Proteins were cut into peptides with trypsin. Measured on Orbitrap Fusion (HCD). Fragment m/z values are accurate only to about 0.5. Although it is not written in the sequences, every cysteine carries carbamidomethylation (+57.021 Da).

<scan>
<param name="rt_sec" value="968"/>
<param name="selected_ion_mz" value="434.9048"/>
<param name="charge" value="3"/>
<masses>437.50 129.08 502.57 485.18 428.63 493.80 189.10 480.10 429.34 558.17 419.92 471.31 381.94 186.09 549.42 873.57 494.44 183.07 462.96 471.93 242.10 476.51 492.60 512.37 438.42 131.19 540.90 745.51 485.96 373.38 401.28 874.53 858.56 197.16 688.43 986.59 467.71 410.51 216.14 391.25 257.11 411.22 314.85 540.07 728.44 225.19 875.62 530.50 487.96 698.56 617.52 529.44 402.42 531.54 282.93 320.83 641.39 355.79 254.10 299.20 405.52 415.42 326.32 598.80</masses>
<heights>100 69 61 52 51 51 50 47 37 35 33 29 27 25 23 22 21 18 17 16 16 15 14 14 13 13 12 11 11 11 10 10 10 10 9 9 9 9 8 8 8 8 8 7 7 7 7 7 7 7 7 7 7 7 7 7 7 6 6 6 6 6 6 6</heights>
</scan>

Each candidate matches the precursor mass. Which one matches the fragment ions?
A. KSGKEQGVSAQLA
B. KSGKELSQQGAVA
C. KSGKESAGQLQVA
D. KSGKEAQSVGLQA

C - KSGKESAGQLQVA. Totals of matched b and y ions: 4 for A, 9 for B, 13 for C and 3 for D.

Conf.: 0.99
Marked peaks: 189.10 -> y2, 216.14 -> b2, 401.28 -> b4, 688.43 -> b7, 745.51 -> b8, 373.38 -> b8²⁺, 873.57 -> b9, 437.50 -> b9²⁺, 986.59 -> b10, 493.80 -> b10²⁺, 512.37 -> b5-H2O, 728.44 -> b8-NH3, 558.17 -> y5 or b11²⁺, 874.53 -> b9 iso1